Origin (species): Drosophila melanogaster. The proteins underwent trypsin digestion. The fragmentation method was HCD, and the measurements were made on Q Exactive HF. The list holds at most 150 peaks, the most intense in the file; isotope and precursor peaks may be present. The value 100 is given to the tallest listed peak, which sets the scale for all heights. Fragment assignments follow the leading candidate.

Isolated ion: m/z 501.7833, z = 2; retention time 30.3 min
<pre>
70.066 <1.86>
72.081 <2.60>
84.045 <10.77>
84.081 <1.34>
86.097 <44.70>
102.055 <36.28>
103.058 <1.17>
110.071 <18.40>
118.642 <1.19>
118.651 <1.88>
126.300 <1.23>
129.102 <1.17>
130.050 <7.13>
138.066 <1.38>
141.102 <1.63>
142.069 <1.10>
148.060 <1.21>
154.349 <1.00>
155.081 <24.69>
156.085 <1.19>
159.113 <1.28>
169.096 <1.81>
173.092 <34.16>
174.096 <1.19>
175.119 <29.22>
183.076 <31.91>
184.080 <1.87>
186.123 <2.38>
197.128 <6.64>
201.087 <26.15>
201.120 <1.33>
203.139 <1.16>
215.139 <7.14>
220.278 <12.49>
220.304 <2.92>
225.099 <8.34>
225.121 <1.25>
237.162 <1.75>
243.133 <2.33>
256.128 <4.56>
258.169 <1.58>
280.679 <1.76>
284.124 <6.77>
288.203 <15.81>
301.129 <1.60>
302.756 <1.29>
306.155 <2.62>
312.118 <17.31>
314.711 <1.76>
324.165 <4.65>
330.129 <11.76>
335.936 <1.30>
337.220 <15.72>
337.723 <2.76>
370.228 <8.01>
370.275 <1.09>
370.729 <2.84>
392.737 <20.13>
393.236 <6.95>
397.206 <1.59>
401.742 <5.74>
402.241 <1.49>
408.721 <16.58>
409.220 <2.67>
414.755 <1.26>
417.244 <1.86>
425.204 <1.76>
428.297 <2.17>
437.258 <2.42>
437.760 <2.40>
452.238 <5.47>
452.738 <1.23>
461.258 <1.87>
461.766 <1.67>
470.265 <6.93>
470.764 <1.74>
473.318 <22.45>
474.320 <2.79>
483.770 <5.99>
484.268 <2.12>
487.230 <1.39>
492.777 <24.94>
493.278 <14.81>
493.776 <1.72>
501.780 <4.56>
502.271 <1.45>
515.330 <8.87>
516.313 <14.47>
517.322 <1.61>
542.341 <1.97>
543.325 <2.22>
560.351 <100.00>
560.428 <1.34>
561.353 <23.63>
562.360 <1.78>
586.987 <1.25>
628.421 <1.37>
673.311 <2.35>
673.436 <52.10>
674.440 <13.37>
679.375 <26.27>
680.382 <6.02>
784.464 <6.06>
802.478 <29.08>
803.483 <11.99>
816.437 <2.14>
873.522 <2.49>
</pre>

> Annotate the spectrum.
ion	m/z
y(1)	175.12
y(2)	288.20
y(3)	473.32
y(4)	560.35
y(4)++	280.68
y(5)	673.44
y(5)++	337.22
y(6)	802.48
y(6)++	401.74
y(7)	873.52
y(7)++	437.26
b(2)	201.09
b(3)	330.13
y(4)-H2O	542.34
y(4)-NH3	543.33
y(6)-H2O	784.46
y(6)-H2O++	392.74
b(2)-H2O	183.08
b(3)-H2O	312.12
b(4)-H2O	425.20
a(1)	102.06
a(2)	173.09
parent-H2O++	492.78
parent++	501.78
int(EL-CO)	215.14
int(EL)	243.13
E-H2O immonium	84.05
L/I immonium	86.10
a(1) M+1	103.06
a(2) M+1	174.10
b(2)-H2O M+1	184.08
y(5)++ M+1	337.72
y(6)-H2O++ M+1	393.24
y(6)++ M+1	402.24
y(7)++ M+1	437.76
y(3) M+1	474.32
parent-H2O++ M+1	493.28
parent-H2O++ M+2	493.78
y(4) M+1	561.35
y(4) M+2	562.36
y(5) M+1	674.44
y(6) M+1	803.48

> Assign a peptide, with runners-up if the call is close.
1) EAELSK(cam)LR	0.90

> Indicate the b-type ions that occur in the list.
b2 and b3.

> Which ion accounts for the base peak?
The peak at m/z 560.351 belongs to y(4), i.e. the last 4 residues (SKLR), charge 1+.